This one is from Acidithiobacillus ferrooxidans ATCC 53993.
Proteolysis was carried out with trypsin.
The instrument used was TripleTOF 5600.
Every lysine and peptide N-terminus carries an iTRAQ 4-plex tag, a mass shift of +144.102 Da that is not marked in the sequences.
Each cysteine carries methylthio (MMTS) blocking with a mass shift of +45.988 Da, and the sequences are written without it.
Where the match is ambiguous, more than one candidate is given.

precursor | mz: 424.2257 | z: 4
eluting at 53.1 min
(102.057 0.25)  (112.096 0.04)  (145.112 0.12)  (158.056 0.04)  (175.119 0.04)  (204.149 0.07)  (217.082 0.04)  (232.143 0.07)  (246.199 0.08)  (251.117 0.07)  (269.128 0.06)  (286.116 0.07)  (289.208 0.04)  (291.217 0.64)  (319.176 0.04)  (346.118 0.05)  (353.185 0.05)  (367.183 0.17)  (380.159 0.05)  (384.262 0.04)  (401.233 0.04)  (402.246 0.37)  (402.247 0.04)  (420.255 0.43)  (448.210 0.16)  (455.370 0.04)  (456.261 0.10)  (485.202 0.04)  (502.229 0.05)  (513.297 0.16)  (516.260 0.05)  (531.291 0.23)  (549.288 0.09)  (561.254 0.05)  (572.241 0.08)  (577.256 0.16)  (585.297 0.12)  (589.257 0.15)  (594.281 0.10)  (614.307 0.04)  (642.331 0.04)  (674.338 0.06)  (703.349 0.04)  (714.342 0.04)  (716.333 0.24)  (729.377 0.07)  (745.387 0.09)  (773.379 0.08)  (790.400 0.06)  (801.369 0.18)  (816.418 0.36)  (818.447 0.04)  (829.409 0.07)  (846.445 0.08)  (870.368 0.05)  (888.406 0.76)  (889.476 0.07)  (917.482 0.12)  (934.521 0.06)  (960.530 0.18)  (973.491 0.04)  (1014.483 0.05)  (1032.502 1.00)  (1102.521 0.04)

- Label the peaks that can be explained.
  291.217 = y1 +K, 420.255 = y2 +E, 232.143 = b1 +S, 319.176 = b2 +S, 448.210 = b3 +E, 577.256 = b4 +E, 367.183 = b5^2 +R, 846.445 = b6 +L, 917.482 = b7 +A, 1032.502 = b8 +D, 402.247 = y2-18, 531.291 = y3-18, 716.333 = b5-17, 829.409 = b6-17, 1014.483 = b8-18, 204.149 = a1, 818.447 = a6, 217.082 = int. SE, 502.229 = int. SEER

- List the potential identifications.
  SSEERLADLEEK (prob. 0.99)